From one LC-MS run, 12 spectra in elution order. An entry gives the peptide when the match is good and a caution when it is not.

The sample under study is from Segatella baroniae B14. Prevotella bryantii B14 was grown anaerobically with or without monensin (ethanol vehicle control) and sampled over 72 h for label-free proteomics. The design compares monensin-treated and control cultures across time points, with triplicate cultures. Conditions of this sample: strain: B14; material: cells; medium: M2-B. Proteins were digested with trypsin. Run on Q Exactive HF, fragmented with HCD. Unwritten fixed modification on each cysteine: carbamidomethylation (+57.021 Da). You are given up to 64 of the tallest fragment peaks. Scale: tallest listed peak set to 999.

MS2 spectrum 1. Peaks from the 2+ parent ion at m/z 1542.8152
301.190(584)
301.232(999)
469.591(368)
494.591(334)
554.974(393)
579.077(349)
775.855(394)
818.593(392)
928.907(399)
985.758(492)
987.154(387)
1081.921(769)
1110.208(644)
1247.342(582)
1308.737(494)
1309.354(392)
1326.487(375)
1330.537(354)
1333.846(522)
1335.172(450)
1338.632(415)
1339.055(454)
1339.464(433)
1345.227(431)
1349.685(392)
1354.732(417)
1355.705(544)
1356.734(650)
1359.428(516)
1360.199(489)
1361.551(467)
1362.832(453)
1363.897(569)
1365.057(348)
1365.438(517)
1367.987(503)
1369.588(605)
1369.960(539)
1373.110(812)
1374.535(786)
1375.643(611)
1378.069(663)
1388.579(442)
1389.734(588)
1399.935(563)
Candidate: unassigned

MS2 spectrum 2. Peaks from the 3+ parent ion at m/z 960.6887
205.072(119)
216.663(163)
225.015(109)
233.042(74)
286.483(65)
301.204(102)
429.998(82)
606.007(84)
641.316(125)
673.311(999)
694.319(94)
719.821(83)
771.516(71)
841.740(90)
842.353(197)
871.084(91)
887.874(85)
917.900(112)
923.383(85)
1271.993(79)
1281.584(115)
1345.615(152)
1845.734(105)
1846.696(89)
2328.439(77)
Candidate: no peptide assigned

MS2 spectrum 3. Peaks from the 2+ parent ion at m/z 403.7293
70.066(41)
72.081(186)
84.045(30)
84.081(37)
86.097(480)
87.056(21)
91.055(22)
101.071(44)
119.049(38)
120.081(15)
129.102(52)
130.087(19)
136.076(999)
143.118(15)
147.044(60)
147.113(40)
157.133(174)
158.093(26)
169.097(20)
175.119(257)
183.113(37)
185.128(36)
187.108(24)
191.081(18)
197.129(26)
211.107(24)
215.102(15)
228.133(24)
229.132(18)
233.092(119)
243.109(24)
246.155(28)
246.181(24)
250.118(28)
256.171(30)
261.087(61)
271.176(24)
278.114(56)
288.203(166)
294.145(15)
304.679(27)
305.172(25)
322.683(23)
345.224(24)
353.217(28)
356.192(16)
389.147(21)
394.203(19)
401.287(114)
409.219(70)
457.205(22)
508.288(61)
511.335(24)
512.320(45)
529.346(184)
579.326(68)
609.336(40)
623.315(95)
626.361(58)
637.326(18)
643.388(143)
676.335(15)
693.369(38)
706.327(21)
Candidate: LGANYIR 0.45; or anything else 0.55
Peak assignments:
70.066(41) (?)
72.081(186) (?)
84.045(30) (?)
84.081(37) (?)
86.097(480) (imm(L/I))
87.056(21) (imm(N))
91.055(22) (?)
101.071(44) (?)
119.049(38) (?)
120.081(15) (?)
129.102(52) (?)
130.087(19) (?)
136.076(999) (imm(Y))
143.118(15) (a2)
147.044(60) (?)
147.113(40) (?)
157.133(174) (?)
158.093(26) (y1-NH3)
169.097(20) (?)
175.119(257) (y1)
183.113(37) (?)
185.128(36) (?)
187.108(24) (?)
191.081(18) (?)
197.129(26) (?)
211.107(24) (?)
215.102(15) (?)
228.133(24) (?)
229.132(18) (?)
233.092(119) (?)
243.109(24) (internal-GAN)
246.155(28) (?)
246.181(24) (?)
250.118(28) (internal-NY-CO)
256.171(30) (?)
261.087(61) (?)
271.176(24) (y2-NH3)
278.114(56) (internal-NY)
288.203(166) (y2)
294.145(15) (?)
304.679(27) (?)
305.172(25) (?)
322.683(23) (?)
345.224(24) (?)
353.217(28) (?)
356.192(16) (b4)
389.147(21) (?)
394.203(19) (?)
401.287(114) (?)
409.219(70) (?)
457.205(22) (?)
508.288(61) (?)
511.335(24) (?)
512.320(45) (?)
529.346(184) (?)
579.326(68) (?)
609.336(40) (?)
623.315(95) (?)
626.361(58) (?)
637.326(18) (?)
643.388(143) (?)
676.335(15) (y6-NH3)
693.369(38) (y6)
706.327(21) (?)

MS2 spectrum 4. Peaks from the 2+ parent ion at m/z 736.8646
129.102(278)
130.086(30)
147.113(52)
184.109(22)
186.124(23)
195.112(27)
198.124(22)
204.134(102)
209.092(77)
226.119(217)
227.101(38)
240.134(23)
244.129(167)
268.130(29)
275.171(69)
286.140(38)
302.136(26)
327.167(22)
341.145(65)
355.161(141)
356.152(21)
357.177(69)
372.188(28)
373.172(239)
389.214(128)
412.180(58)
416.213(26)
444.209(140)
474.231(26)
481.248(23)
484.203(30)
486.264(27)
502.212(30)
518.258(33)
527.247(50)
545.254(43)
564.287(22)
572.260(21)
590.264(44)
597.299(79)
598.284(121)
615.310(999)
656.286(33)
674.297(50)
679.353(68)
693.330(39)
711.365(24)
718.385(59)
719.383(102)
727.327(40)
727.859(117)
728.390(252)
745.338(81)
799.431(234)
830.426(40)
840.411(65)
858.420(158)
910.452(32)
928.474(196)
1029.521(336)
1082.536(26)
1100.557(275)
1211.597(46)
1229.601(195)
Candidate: unknown

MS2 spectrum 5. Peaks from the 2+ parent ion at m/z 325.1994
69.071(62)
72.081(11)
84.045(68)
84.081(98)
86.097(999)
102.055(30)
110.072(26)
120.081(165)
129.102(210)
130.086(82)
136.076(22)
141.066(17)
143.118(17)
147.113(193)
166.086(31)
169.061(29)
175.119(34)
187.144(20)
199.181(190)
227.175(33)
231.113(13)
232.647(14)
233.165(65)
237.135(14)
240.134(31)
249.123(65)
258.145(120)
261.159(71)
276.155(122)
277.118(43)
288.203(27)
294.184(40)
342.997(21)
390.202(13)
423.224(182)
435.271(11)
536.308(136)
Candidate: unidentified

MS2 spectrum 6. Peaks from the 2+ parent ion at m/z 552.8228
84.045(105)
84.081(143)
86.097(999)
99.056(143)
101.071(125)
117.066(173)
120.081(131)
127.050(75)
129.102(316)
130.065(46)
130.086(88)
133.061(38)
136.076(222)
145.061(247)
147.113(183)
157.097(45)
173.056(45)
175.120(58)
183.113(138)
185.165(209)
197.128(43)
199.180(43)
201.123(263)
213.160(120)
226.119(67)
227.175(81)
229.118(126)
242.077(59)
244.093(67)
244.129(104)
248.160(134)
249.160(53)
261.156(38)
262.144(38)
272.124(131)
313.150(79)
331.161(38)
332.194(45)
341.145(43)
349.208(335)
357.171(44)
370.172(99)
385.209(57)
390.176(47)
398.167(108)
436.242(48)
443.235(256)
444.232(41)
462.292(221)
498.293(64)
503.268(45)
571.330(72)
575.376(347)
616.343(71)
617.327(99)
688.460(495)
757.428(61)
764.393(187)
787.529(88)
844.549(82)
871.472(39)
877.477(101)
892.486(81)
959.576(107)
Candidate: IVYLNGIANK 0.85; or anything else 0.15
PTMs: none
Protein's organism: Segatella baroniae
Peak assignments:
84.045(105) (?)
84.081(143) (imm(K-NH3))
86.097(999) (imm(L/I))
99.056(143) (?)
101.071(125) (?)
117.066(173) (?)
120.081(131) (?)
127.050(75) (?)
129.102(316) (y1-H2O)
130.065(46) (?)
130.086(88) (y1-NH3)
133.061(38) (?)
136.076(222) (imm(Y))
145.061(247) (?)
147.113(183) (y1)
157.097(45) (?)
173.056(45) (?)
175.120(58) (?)
183.113(138) (?)
185.165(209) (a2)
197.128(43) (?)
199.180(43) (?)
201.123(263) (?)
213.160(120) (b2)
226.119(67) (?)
227.175(81) (?)
229.118(126) (?)
242.077(59) (?)
244.093(67) (?)
244.129(104) (y2-NH3)
248.160(134) (?)
249.160(53) (?)
261.156(38) (y2)
262.144(38) (?)
272.124(131) (?)
313.150(79) (?)
331.161(38) (?)
332.194(45) (y3)
341.145(43) (?)
349.208(335) (?)
357.171(44) (?)
370.172(99) (?)
385.209(57) (?)
390.176(47) (?)
398.167(108) (?)
436.242(48) (?)
443.235(256) (?)
444.232(41) (?)
462.292(221) (?)
498.293(64) (?)
503.268(45) (?)
571.330(72) (?)
575.376(347) (?)
616.343(71) (y6)
617.327(99) (?)
688.460(495) (?)
757.428(61) (?)
764.393(187) (?)
787.529(88) (?)
844.549(82) (?)
871.472(39) (?)
877.477(101) (?)
892.486(81) (y8)
959.576(107) (?)

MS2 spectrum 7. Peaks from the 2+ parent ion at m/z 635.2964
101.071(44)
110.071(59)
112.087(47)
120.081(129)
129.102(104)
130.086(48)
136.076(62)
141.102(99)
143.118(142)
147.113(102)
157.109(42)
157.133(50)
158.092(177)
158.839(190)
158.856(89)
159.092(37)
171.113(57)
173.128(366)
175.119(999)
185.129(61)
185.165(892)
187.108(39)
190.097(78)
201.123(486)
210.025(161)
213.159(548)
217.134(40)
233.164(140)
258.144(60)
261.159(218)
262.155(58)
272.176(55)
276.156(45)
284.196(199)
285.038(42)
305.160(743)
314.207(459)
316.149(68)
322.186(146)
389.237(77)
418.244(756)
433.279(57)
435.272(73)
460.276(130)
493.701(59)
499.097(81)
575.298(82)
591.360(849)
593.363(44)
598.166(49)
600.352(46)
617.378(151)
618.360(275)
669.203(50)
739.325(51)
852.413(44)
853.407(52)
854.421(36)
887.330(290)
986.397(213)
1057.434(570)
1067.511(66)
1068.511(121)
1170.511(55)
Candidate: unknown

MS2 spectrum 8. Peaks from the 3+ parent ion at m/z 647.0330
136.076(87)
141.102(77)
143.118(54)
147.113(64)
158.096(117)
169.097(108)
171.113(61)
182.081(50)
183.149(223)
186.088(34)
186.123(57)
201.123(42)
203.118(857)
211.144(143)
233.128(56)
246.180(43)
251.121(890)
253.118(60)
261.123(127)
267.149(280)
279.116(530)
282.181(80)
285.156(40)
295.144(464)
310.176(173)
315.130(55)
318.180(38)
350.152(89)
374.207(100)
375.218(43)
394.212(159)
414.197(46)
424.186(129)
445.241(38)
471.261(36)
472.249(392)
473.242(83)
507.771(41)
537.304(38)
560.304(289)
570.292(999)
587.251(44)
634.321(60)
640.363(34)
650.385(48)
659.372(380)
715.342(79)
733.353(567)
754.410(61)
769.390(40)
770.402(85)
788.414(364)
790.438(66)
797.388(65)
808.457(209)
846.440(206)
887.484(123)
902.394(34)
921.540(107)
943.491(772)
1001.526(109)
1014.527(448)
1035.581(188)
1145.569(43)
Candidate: unidentified
Seems to contain ions of: FMAPIYPYYK (2+), giving y1 = 147.113, b2 = 279.116, y2 = 310.176, b3 = 350.152, y3 = 473.242, y4 = 570.292, y5 = 733.353, y6 = 846.440, y7 = 943.491, y8 = 1014.527, y9 = 1145.569

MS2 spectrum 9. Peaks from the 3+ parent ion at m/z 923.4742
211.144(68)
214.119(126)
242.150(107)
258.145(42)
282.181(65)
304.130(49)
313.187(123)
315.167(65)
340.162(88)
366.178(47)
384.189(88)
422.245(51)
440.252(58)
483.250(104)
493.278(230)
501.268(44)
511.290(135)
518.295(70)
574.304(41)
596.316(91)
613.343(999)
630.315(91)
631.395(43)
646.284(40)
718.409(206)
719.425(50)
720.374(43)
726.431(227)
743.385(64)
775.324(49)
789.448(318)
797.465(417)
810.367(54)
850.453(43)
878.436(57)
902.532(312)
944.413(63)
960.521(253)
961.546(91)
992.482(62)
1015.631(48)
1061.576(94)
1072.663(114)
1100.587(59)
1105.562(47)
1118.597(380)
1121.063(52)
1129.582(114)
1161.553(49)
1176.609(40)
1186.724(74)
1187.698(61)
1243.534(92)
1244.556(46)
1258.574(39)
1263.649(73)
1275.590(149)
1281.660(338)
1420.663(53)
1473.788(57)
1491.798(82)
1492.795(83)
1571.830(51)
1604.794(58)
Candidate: AGTPLAPGANPSYGAEQNGLLASLNSVAK 0.90
PTMs: none
Protein's organism: Segatella baroniae
Peak assignments:
211.144(68) (?)
214.119(126) (?)
242.150(107) (?)
258.145(42) (internal-SVA)
282.181(65) (internal-PLA)
304.130(49) (?)
313.187(123) (?)
315.167(65) (internal-SLN)
340.162(88) (internal-PGAN)
366.178(47) (?)
384.189(88) (?)
422.245(51) (b5-H2O)
440.252(58) (b5)
483.250(104) (?)
493.278(230) (b6-H2O)
501.268(44) (y5-NH3)
511.290(135) (b6)
518.295(70) (y5)
574.304(41) (?)
596.316(91) (?)
613.343(999) (?)
630.315(91) (?)
631.395(43) (?)
646.284(40) (?)
718.409(206) (y7)
719.425(50) (?)
720.374(43) (?)
726.431(227) (?)
743.385(64) (?)
775.324(49) (?)
789.448(318) (y8)
797.465(417) (?)
810.367(54) (?)
850.453(43) (b10)
878.436(57) (?)
902.532(312) (y9)
944.413(63) (?)
960.521(253) (?)
961.546(91) (?)
992.482(62) (?)
1015.631(48) (y10)
1061.576(94) (?)
1072.663(114) (?)
1100.587(59) (?)
1105.562(47) (?)
1118.597(380) (?)
1121.063(52) (y23-NH3^2+)
1129.582(114) (y23^2+)
1161.553(49) (?)
1176.609(40) (?)
1186.724(74) (?)
1187.698(61) (?)
1243.534(92) (?)
1244.556(46) (?)
1258.574(39) (?)
1263.649(73) (?)
1275.590(149) (?)
1281.660(338) (?)
1420.663(53) (?)
1473.788(57) (?)
1491.798(82) (?)
1492.795(83) (?)
1571.830(51) (y16)
1604.794(58) (?)

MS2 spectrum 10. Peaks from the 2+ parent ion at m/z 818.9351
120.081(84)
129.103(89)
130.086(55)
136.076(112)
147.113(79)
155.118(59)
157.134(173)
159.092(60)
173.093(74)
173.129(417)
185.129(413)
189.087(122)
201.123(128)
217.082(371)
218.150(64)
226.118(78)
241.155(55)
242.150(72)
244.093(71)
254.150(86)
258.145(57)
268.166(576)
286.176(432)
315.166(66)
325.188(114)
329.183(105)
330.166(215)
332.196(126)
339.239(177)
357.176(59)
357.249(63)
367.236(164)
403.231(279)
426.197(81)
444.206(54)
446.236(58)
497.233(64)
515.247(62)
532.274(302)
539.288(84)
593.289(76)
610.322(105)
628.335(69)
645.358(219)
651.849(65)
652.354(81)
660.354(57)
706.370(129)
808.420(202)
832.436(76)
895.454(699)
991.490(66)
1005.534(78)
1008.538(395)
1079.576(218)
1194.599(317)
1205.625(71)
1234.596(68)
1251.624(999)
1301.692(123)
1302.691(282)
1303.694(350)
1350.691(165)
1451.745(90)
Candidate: unidentified
Seems to contain ions of: IATVGDAISYIEANAK (2+), giving y1 = 147.113, b2 = 185.129, y2 = 218.150, b3 = 286.176, y3 = 332.196, y4 = 403.231, y5 = 532.274, y6 = 645.358, y7 = 808.420, y8 = 895.454, y9 = 1008.538, y10 = 1079.576, y11 = 1194.599, y12 = 1251.624, y13 = 1350.691, y14 = 1451.745

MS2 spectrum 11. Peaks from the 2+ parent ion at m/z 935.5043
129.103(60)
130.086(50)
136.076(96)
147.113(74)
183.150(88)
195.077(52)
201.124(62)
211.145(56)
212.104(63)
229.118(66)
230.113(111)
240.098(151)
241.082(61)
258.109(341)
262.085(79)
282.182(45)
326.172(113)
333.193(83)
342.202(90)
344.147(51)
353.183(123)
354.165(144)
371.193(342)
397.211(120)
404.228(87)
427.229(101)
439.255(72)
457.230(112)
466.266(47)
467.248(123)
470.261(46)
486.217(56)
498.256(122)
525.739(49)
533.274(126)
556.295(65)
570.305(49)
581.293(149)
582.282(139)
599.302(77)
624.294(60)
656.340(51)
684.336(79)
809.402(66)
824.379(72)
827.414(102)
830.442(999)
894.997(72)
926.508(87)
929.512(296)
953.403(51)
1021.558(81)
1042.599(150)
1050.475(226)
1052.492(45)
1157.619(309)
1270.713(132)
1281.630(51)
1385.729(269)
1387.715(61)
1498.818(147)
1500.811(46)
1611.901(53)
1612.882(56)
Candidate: unidentified

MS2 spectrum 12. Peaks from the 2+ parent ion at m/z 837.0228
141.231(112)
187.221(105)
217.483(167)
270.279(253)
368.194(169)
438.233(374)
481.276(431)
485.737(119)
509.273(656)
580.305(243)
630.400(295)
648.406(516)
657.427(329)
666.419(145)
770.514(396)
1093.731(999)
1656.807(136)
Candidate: unassigned